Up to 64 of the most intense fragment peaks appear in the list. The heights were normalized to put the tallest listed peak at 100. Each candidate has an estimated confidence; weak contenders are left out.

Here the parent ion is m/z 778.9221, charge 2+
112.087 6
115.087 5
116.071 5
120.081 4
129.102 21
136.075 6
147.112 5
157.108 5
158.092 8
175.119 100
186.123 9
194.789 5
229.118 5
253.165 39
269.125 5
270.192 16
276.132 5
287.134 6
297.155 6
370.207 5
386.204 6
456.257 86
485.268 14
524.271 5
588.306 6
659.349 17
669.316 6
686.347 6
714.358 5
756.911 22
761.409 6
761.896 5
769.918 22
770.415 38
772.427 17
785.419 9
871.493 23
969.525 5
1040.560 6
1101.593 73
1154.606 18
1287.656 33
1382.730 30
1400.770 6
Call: IRADTEVLAANVER - very strong
Molecular formula: C65H113N21O23
Theoretical neutral mass: 1555.8318 Da
Precursor mass error: -1.4 ppm
Bond coverage: 9 of 13
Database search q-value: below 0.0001
Source protein: OmpA domain protein (MXAN_5194, Q1D1X6)
Species: Myxococcus xanthus
Peak identities:
| m/z | ion |
|---|---|
| 112.087 | Imm-R-NH3 |
| 157.108 | y1-H2O |
| 158.092 | y1-NH3 |
| 175.119 | y1 |
| 229.118 | int. EV |
| 253.165 | b2-NH3 |
| 270.192 | b2 |
| 287.134 | y2-NH3 |
| 370.207 | int. LAAN |
| 386.204 | y3-NH3 |
| 456.257 | b4 |
| 485.268 | b9^2 |
| 588.306 | y5 |
| 659.349 | y6 |
| 669.316 | b6-NH3 |
| 686.347 | b6 |
| 769.918 | precursor-H2O^2 |
| 770.415 | precursor-NH3^2 |
| 772.427 | y7 |
| 785.419 | b7 |
| 871.493 | y8 |
| 969.525 | b9 |
| 1040.560 | b10 |
| 1101.593 | y10 |
| 1154.606 | b11 |
| 1287.656 | y12 |
| 1382.730 | b13 |

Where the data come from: This one is from Myxococcus xanthus DK 1622. The sample: strain: DK1622 derivative. Digestion was done with trypsin. Run on Q Exactive.